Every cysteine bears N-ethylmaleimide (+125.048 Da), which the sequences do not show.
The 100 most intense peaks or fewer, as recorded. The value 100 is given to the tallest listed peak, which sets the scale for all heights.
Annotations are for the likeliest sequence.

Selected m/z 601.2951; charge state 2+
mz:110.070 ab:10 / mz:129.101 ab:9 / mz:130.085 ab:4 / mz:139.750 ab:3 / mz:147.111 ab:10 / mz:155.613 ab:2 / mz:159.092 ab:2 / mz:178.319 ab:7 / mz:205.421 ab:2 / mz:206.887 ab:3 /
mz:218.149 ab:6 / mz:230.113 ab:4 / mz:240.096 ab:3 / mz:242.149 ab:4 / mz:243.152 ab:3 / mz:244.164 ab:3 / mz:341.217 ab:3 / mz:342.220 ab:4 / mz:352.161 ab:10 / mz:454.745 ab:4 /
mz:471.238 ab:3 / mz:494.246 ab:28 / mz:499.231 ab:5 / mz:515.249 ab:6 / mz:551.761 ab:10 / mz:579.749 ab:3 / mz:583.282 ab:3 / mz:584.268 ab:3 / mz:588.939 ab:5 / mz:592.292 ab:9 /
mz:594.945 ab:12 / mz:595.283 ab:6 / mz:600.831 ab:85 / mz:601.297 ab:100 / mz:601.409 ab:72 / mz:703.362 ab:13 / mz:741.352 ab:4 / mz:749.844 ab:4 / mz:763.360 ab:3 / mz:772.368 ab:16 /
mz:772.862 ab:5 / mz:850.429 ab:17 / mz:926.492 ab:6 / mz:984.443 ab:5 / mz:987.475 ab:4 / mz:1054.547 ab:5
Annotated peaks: 601.297 [p^2], 494.246 [y8^2], 850.429 [y7], 703.362 [y6], 110.070 [immonium H], 352.161 [b3], 147.111 [y1], 551.761 [y9^2], 129.101 [y1-H2O], 592.292 [p-H2O^2], 218.149 [y2], 499.231 [b4], 984.443 [b8], 741.352 [b6], 130.085 [y1-NH3], 987.475 [y8]
Candidate peptides:
1. VDHFLENEAK 0.99
Modifications: none
Calculated monoisotopic mass: 1200.5775 Da
Precursor error: -1.5 ppm
Explained intensity: 46%
Bond coverage: 7 of 9
Measured neutral mass: 1200.576 Da
Order not shown by the fragments: L5-E6, N7-E8

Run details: Species in the dataset: Yarrowia lipolytica and Rhodotorula toruloides. The digest was prepared with trypsin. Fragmentation | HCD.